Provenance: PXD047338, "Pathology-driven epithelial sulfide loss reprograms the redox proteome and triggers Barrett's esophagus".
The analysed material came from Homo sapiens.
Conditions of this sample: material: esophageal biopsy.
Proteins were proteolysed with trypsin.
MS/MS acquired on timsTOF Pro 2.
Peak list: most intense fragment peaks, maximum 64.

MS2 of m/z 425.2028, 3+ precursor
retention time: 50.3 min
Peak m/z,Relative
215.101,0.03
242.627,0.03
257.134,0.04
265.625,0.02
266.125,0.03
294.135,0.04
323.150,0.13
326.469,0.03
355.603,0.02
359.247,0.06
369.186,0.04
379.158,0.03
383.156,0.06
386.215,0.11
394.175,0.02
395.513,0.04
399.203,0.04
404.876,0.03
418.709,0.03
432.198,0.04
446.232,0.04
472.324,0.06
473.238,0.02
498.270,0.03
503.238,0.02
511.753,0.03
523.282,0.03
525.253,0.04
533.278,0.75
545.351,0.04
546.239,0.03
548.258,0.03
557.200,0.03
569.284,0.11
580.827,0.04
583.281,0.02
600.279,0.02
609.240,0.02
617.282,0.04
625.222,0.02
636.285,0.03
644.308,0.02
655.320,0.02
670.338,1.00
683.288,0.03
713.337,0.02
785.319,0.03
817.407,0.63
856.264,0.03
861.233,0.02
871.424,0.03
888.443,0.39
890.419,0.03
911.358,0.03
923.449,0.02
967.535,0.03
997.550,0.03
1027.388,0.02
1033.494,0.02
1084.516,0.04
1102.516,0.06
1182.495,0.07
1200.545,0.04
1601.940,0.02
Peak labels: 386.215 y3, 533.278 y4, 670.338 y5, 817.407 y6, 888.443 y7, 369.186 y3-NH3, 871.424 y7-NH3, 600.279 y10-NH3^2+, 215.101 int(DV), 432.198 int(FHF), 503.238 int(AFHF), 546.239 int(FHFN)
Plausible peptides:
1. GNDVAFHFNPR [0.99]
Mods: none
Formula: C57H80N18O16
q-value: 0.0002
Measured neutral mass: 1272.587 Da
Residues the ladder does not order: G1-V4, N9-R11